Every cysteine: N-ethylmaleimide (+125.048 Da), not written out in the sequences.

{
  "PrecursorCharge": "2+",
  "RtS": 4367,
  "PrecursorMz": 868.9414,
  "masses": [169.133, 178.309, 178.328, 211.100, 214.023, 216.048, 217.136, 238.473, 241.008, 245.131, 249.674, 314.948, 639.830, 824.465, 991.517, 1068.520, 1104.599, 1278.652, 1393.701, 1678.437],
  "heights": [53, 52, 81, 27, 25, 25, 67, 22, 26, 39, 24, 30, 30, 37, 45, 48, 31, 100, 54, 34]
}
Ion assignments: {"y9+": 1068.52, "y11+ +PI": 1278.65, "y11++": 639.83, "b2+ +LM": 245.13, "a2+": 217.14}
Candidates:
- LMVDPIDEYATTQLK: 90%
Chemical formula: C77H125N17O26S
Precursor error: -1.1 ppm
Explained intensity: 33%
Bond coverage: 3 of 14
Peptide ends: one end was not made by the enzyme

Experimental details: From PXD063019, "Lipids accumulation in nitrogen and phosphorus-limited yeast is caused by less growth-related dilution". Organisms in this study: Yarrowia lipolytica and Rhodotorula toruloides. The sample: strain: IFO0880; material: cells; method: label-free data-dependent acquisition, Orbitrap Fusion Lumos. Protease used: trypsin. The method of fragmentation was HCD.